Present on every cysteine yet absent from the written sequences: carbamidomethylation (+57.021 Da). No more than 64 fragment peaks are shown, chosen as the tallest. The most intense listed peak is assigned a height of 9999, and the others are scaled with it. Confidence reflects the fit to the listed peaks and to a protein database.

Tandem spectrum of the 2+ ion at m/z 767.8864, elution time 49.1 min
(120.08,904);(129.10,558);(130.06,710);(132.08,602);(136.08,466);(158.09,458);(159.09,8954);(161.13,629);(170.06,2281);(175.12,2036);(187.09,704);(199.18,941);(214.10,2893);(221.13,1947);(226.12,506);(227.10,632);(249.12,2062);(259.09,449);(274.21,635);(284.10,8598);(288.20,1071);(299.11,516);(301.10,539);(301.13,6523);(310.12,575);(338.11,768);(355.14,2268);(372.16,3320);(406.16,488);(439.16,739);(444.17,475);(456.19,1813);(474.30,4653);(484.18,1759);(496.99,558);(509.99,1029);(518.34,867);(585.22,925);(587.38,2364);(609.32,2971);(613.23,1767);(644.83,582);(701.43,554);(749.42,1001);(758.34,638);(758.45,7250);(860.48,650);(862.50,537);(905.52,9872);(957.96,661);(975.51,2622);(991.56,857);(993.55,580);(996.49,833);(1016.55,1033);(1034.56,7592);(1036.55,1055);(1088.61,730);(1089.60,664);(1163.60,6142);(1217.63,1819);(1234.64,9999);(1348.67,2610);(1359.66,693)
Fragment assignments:
y11	1234.64
y8	905.52
immonium W	159.09
b2-NH3	284.10
y9	1034.56
y7	758.45
b2	301.13
y10	1163.60
y4	474.30
b3	372.16
y12	1348.67
y5	587.38
b3-NH3	355.14
y1	175.12
b5-NH3	613.23
b4-NH3	484.18
y2	288.20
y9-H2O	1016.55
immonium F	120.08
y6	701.43
int(EEF)	406.16
int(NAEE)	444.17
y1-NH3	158.09
int(EE)	259.09
Leading candidate: WNAEEFGNISVLR (0.99)
Mods: none
Chemical formula: C69H103N19O21
Precursor error: +0.4 ppm
Source protein: Acetylcholine receptor subunit delta (CHRND, Q07001)
Location: 90-102
Protein's organism: Homo sapiens
Neutral mass: 1533.758 Da
Order not shown by the fragments: S10-V11

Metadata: Sample: Homo sapiens. Proteolysis was carried out with trypsin. Ion dissociation was performed by HCD.